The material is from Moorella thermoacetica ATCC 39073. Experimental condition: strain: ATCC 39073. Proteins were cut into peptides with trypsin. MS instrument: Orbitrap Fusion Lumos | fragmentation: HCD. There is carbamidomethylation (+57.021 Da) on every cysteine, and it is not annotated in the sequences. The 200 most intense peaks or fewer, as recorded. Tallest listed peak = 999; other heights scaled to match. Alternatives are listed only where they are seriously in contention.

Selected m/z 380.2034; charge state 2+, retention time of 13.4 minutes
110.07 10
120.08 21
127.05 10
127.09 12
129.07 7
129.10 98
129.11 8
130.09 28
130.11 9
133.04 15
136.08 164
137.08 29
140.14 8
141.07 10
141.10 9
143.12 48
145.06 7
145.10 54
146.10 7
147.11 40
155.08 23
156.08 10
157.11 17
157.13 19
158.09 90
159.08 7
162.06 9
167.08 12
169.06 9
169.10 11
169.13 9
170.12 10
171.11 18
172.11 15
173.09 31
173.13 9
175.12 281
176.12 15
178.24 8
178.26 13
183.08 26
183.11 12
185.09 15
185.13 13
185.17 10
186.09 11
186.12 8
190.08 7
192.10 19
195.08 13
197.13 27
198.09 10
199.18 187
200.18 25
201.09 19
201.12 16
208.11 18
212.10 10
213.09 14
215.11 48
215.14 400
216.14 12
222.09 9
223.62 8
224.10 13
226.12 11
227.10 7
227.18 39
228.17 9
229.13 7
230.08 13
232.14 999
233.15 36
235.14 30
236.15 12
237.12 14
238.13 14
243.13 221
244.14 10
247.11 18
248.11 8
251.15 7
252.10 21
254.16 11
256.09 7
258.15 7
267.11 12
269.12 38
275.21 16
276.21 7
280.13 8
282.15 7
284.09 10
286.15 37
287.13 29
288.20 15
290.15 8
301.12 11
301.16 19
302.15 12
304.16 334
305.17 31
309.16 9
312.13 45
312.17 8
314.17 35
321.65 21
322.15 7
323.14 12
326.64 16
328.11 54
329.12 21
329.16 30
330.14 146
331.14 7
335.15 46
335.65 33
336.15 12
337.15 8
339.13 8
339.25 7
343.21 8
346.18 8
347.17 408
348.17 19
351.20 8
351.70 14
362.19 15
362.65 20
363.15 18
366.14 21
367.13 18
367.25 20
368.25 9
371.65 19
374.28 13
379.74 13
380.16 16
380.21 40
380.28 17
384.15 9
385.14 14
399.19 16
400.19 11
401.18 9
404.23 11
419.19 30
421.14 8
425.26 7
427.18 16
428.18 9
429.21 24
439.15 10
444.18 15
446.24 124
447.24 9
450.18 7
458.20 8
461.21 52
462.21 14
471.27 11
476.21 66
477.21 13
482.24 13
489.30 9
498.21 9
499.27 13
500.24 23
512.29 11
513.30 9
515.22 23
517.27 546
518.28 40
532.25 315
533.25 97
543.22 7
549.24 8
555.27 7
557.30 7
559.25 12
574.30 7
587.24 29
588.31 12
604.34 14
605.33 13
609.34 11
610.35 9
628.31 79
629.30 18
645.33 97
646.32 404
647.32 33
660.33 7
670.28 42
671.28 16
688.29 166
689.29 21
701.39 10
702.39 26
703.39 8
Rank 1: IEAVDGR
Confidence: very strong
Formula: C31H54N10O12
Precursor error: -0.0 ppm
Bonds covered: 6 of 6
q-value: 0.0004
Marked peaks:
mz,ion
175.12,y1
232.14,y2
347.17,y3
446.24,y4
223.62,y4(2+)
517.27,y5
646.32,y6
243.13,b2
314.17,b3
157.11,y1-18
158.09,y1-17
215.11,y2-17
329.16,y3-18
330.14,y3-17
429.21,y4-17
500.24,y5-17
628.31,y6-18
215.14,a2
143.12,AV-28 internal
171.11,AV internal
173.09,EA-28 internal
183.08,EA-18 internal
201.09,EA internal
129.11,imm. R
176.12,y1 M+1
216.14,a2 M+1
233.15,y2 M+1
244.14,b2 M+1
331.14,y3-17 M+1
348.17,y3 M+1
447.24,y4 M+1
518.28,y5 M+1
647.32,y6 M+1
Likely also present: RPICPSLHR/3 at m/z 379.21, with b3 367.25, y3 425.26, y4 512.29, y5 609.34